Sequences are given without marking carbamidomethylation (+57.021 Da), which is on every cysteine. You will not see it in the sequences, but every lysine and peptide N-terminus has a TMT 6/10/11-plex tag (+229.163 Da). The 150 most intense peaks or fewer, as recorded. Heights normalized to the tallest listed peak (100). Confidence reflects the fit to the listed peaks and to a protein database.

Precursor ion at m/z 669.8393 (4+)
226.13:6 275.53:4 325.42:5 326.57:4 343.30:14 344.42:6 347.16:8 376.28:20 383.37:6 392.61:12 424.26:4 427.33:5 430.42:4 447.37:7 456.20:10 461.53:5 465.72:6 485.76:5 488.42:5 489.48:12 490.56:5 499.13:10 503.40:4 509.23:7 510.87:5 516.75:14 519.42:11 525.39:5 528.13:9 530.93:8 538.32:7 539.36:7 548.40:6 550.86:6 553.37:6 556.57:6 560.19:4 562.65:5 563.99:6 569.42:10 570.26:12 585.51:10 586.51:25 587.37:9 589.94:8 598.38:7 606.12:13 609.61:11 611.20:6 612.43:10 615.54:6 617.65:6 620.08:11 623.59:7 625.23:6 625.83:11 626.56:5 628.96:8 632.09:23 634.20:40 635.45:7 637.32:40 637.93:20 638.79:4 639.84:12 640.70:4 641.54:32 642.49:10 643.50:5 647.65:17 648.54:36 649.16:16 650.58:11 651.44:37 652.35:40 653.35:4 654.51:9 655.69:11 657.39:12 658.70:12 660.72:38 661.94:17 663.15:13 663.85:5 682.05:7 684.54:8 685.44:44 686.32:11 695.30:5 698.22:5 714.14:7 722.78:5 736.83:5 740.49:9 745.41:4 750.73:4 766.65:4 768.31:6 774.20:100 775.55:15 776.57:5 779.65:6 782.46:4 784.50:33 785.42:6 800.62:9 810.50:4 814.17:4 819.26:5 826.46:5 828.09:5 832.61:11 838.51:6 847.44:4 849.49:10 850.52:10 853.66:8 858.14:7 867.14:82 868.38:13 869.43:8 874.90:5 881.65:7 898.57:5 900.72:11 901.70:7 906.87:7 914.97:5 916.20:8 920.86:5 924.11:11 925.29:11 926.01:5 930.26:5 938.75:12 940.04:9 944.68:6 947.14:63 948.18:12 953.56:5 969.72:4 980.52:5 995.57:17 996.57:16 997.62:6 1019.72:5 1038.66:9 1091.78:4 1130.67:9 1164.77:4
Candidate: GGEIVVCGEPEIVATHNQSHTGR
Reliability: 90%
Modifications: only the fixed ones
Molecular formula: C109[13C]4H183N34[15N]O38S
Matched intensity: 26%
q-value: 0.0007
Residues the ladder does not order: G1-I4, G8-E9, P10-E11, I12-A14, T15-R23
Peak assignments: 519.42 -> y9++ | 660.72 -> y12++ | 774.20 -> y14++ | 867.14 -> y16++ | 947.14 -> y17++ | 586.51 -> b4+ | 784.50 -> b6+ | 944.68 -> b7+ | 1130.67 -> b9+ | 343.30 -> y6++ or b5++ | 685.44 -> y6+ or b5+ | 587.37 -> b4+ isotope | 785.42 -> b6+ isotope

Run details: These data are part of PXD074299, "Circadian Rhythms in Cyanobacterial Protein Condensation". Sample source (organism): Synechococcus elongatus PCC 7942 = FACHB-805. The enzyme used for digestion was trypsin. Instrument: Orbitrap Fusion Lumos; fragmentation: CID. The fragment scans are low resolution (about ±0.5 m/z).